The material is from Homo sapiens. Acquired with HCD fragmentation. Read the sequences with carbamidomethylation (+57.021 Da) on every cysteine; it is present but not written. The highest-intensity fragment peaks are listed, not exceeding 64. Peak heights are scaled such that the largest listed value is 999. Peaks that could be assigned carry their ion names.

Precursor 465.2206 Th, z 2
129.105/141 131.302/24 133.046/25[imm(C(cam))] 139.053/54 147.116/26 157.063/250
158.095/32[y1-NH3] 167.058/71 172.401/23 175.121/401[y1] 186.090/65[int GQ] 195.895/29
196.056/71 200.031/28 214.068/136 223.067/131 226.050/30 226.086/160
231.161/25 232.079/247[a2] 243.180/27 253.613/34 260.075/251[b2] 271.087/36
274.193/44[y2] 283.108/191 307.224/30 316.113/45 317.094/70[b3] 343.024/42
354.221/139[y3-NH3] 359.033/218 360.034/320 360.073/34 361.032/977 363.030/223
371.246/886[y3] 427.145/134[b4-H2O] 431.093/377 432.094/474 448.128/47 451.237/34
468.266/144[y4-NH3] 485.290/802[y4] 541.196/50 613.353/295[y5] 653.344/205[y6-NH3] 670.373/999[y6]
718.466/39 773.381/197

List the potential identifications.
* (ac)-GCGQNPVR (0.99)

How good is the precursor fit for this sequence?
With a calculated m/z of 465.2165, the error comes to +8.8 ppm.

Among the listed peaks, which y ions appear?
y1, y2, y3, y4, y5 and y6.